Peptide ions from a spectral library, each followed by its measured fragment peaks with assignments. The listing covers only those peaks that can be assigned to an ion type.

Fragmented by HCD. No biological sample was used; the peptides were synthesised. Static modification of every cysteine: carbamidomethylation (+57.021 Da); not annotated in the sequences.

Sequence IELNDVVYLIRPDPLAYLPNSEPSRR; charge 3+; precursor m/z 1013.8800
175.119[10.71] y1 | 215.139[7.68] a2 | 243.134[18.88] b2 | 258.156[11.25] y4^2 | 343.160[3.98] internal LND |
356.216[2.88] b3 | 471.742[12.99] y8^2 | 515.304[4.33] y4 | 528.286[3.48] y9^2 | 585.287[5.26] b5 |
609.812[2.94] y10^2 | 741.888[2.60] y13-NH3^2 | 750.401[100.00] y13^2 | 856.437[4.31] y15^2 | 924.459[2.50] y8-H2O |
925.454[6.00] y8-NH3 | 942.476[13.35] y8 | 982.528[2.64] y17-NH3^2 | 991.034[3.09] y17^2 | 1007.877[3.44] precursor-H2O^3 |
1008.205[16.52] precursor-NH3^3 | 1047.567[3.83] y18^2 | 1120.601[3.65] y19-NH3^2 | 1129.116[6.65] y19^2 | 1170.143[4.53] y20-NH3^2 |
1178.652[7.79] y20^2 | 1228.173[3.29] y21^2 | 1228.677[5.66] y21^2 13C | 1285.688[3.07] y22^2 | 1342.702[5.41] y23^2 |
1390.757[2.40] y24-NH3^2 | 1399.242[4.11] y24^2 | 1499.783[4.53] y13 | 1540.835[22.26] b13
ID confidence: very high, 99%

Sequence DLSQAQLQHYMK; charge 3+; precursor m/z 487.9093
110.071[2.29] imm(H) | 129.102[5.22] y1-H2O | 130.086[2.87] y1-NH3 | 147.112[8.11] y1 | 200.102[3.22] internal QA |
201.123[100.00] a2 | 216.097[19.54] internal SQ | 229.117[15.76] b2 | 278.153[5.16] y2 | 287.133[6.45] internal SQA |
410.211[3.04] y6^2 | 415.193[2.40] internal SQAQ | 441.214[5.67] y3 | 465.727[2.28] y7-NH3^2 | 474.237[2.48] y7^2 |
481.905[4.37] precursor-H2O^3 | 509.758[23.44] y8^2 | 565.277[16.58] y9-NH3^2 | 573.787[4.44] y9^2 | 578.277[8.79] y4 |
608.294[2.92] y10-H2O^2 | 608.793[6.36] y10-NH3^2 | 617.304[68.16] y10^2 | 706.334[8.04] y5 | 819.411[9.47] y6 |
930.445[3.84] y7-NH3 | 1001.484[2.50] y8-NH3 | 1018.510[18.35] y8
ID confidence: very high, 99%

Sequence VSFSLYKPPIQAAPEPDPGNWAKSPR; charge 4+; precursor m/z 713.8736
120.081[32.22] imm(F) | 136.076[6.72] imm(Y) | 159.113[8.72] a2 | 169.097[4.28] b2-H2O | 187.108[10.48] b2 |
199.108[8.78] internal PE-CO | 207.113[8.67] internal SF-CO | 213.087[4.18] internal PD | 227.102[19.01] internal PE | 235.107[8.80] internal SF |
272.172[4.08] y2 | 292.166[8.27] internal YK | 316.166[10.77] b3-H2O | 359.205[7.31] y3 | 403.197[5.67] b4-H2O |
421.212[4.92] b4 | 439.183[10.27] internal PEPD | 484.241[9.33] y13^3 | 487.301[3.77] y4 | 506.299[3.98] a5 |
506.770[100.00] y9^2 | 516.282[3.68] b5-H2O | 534.295[3.91] b5 | 558.340[6.07] y5 | 578.329[6.75] internal PPIQAA |
612.809[58.66] y11^2 | 668.324[4.42] y12-H2O^2 | 668.821[4.55] y12-NH3^2 | 676.682[22.55] y19^3 | 697.355[4.30] b6 |
719.379[8.60] y20^3 | 725.857[55.40] y13^2 | 727.396[5.64] y6-NH3 | 761.375[9.02] y14^2 | 773.735[8.12] y21^3 |
796.895[5.82] y15^2 | 811.427[5.04] y22^3 | 840.442[8.43] y23^3 | 915.487[3.51] y8 | 1012.531[27.30] y9 |
1014.521[24.35] y19^2 | 1224.616[11.57] y11 | 1450.713[7.17] y13
ID confidence: very high, 99%

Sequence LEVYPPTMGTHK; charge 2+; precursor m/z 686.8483
102.054[7.64] imm(E) | 110.071[23.28] imm(H) | 129.102[18.36] y1-H2O | 130.086[9.69] y1-NH3 | 136.075[48.12] imm(Y) |
147.112[12.05] y1 | 201.123[8.34] internal EV-CO | 215.139[49.24] a2 | 225.122[5.65] b2-H2O | 229.118[12.59] internal EV |
243.133[100.00] b2 | 284.171[6.48] y2 | 324.191[6.23] b3-H2O | 342.201[20.64] b3 | 386.196[5.26] y7^2 |
425.717[5.53] y8-H2O^2 | 434.722[11.46] y8^2 | 674.328[5.25] y6 | 771.377[23.47] y7 | 850.424[7.59] y8-H2O |
868.433[56.93] y8 | 1031.501[8.20] y9
ID confidence: very high, 99%

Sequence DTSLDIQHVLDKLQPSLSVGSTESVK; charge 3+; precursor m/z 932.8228
110.071[11.93] imm(H) | 129.102[36.79] y1-H2O | 130.085[9.43] y1-NH3 | 147.113[19.98] y1 | 173.128[11.21] internal SL-CO |
185.091[12.37] internal PS | 185.163[9.49] internal VL-CO | 189.086[16.32] a2 | 199.070[15.06] b2-H2O | 201.122[12.65] internal SL |
213.159[8.89] internal VL | 217.081[8.86] b2 | 226.116[15.00] internal QP | 237.133[7.84] internal HV | 242.149[12.41] internal IQ |
244.128[10.38] internal DK | 286.103[36.38] b3-H2O | 316.148[13.12] internal SLD | 333.211[12.07] y3 | 399.185[11.22] b4-H2O |
417.194[9.16] b4 | 514.213[8.56] b5-H2O | 532.224[23.00] b5 | 595.814[9.61] y12^2 | 645.313[10.35] b6 |
651.336[10.89] y13-NH3^2 | 707.355[39.33] y7 | 730.888[7.72] b13-H2O^2 | 803.919[7.56] b14^2 | 806.425[17.47] y8 |
893.461[37.21] y9 | 910.425[18.04] b8 | 1006.537[11.87] y10 | 1009.487[22.95] b9 | 1075.583[8.92] y11-H2O |
1093.561[21.75] y11 | 1122.584[15.25] b10 | 1172.607[9.71] y12-H2O | 1190.627[100.00] y12 | 1237.607[22.69] b11 |
1301.662[7.47] y13-NH3 | 1302.667[9.21] y13-NH3 13C | 1460.758[8.20] b13-H2O
ID confidence: very high, 99%